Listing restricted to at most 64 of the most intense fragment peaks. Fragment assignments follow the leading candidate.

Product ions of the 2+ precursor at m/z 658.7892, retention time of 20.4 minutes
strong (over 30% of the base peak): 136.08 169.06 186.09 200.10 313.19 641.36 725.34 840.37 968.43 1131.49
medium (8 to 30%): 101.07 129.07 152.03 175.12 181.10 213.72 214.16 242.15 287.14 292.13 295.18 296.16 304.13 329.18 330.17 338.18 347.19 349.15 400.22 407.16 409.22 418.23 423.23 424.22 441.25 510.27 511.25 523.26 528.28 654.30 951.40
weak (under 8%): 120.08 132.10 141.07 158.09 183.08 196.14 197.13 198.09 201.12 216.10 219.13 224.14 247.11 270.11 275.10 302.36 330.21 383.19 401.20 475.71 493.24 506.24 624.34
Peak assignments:
m/z 101.07: immonium Q
m/z 136.08: immonium Y
m/z 158.09: a(2)
m/z 169.06: b(2)-NH3
m/z 175.12: y(1)
m/z 186.09: b(2)
m/z 292.13: int(QY)
m/z 338.18: y(2)
m/z 349.15: b(3)
m/z 407.16: int(YQD)
m/z 409.22: y(3)
m/z 475.71: y(8)-H2O++
m/z 506.24: y(4)-NH3
m/z 523.26: y(4)
m/z 654.30: y(5)
m/z 725.34: y(6)
m/z 840.37: y(7)
m/z 951.40: y(8)-NH3
m/z 968.43: y(8)
m/z 1131.49: y(9)
Sequences that fit:
1. GQYQDAMNAYR (99%)
Error: +1.8 ppm; Intensity explained: 53%; Backbone bonds with an ion: 9 of 10; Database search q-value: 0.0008; Precursor neutral mass: 1315.564 Da

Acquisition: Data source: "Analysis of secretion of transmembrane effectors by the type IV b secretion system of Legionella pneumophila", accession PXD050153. The sample derives from Legionella pneumophila. The proteins underwent trypsin digestion. Instrument: Q Exactive (fragmentation by HCD).